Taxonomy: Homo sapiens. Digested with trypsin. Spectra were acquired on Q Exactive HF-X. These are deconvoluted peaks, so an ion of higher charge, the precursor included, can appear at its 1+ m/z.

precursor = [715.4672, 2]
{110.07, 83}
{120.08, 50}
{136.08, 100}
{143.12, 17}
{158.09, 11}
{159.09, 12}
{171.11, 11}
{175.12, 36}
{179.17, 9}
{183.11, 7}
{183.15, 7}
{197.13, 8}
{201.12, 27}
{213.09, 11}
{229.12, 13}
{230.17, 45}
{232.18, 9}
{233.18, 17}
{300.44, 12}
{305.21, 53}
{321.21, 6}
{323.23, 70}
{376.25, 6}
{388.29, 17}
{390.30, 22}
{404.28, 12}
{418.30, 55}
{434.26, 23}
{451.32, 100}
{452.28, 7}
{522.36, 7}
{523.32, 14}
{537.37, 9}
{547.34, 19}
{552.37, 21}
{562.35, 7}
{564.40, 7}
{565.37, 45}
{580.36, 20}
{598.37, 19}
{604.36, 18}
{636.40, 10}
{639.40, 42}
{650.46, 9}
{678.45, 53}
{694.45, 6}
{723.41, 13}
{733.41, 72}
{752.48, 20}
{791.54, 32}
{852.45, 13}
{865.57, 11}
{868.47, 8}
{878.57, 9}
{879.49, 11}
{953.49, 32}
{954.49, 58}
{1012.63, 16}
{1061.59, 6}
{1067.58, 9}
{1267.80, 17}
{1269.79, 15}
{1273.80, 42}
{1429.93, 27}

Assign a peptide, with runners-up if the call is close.
[TMTpro]-LFIISTK[TMTpro]
Confidence: almost certain

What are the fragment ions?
[(451.32, "y1"), (552.37, "y2"), (639.40, "y3"), (752.48, "y4"), (865.57, "y5"), (1012.63, "y6"), (418.30, "b1"), (565.37, "b2"), (678.45, "b3"), (791.54, "b4"), (878.57, "b5"), (390.30, "a1"), (537.37, "a2"), (650.46, "a3"), (1429.93, "parent"), (120.08, "immonium F"), (305.21, "cleaved tag")]

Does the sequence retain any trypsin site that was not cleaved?
Missed cleavages: none.

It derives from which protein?
Transcriptional regulator ATRX (ATRX, P46100), residues 2112 to 2118.

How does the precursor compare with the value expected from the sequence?
Expected m/z 715.4673; deviation -0.2 ppm.

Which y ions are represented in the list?
y1, y2, y3, y4, y5 and y6.